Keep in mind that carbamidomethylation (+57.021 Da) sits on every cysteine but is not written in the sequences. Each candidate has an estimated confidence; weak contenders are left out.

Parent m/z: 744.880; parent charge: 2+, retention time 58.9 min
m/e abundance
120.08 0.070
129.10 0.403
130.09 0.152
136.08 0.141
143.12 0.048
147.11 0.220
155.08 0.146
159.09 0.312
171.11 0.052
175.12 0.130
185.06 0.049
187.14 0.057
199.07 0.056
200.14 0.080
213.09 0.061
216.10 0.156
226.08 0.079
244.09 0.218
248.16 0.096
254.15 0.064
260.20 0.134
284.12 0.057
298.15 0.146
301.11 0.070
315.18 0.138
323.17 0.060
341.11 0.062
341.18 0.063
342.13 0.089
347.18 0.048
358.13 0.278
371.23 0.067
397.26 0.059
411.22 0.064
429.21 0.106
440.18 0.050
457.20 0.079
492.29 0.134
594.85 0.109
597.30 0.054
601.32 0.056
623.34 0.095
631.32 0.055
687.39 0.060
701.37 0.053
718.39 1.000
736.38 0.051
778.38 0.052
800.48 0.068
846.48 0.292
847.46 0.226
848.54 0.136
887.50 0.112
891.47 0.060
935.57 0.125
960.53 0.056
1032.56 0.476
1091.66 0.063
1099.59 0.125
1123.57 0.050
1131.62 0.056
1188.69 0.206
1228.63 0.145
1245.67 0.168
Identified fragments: 175.12 y1 +R, 492.29 y4 +GLF, 718.39 y6 +PE, 846.48 y7 +K, 1032.56 y8 +W, 1131.62 y9 +V, 1245.67 y11 +GG, 623.34 y11²⁺, 244.09 b2 +NE, 301.11 b3 +G, 358.13 b4 +G, 457.20 b5 +V, 1228.63 y11-NH3, 226.08 b2-H2O, 341.11 b4-NH3, 440.18 b5-NH3, 216.10 a2, 429.21 a5, 143.12 internal GL-CO, 171.11 internal GL, 284.12 internal PEG, 315.18 internal WK, 120.08 F immonium, 159.09 W immonium
Interpretation: NEGGVWKPEGLFR (99%)
Modifications: none
Theoretical neutral mass: 1487.7521 Da
Cleavages seen: 8 of 12
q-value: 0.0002
Protein match: Mitotic checkpoint serine/threonine-protein kinase BUB1 (Bub1, O08901)
Residues whose order the peaks leave open: N1-E2, P8-E9, G10-F12

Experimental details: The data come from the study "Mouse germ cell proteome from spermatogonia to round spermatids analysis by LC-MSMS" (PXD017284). Derived from Mus musculus. Conditions of this sample: material: male germ cells; fraction: fraction 4. The protein sample was treated with trypsin for digestion. Fragment spectra were generated by HCD and measured on Q Exactive HF.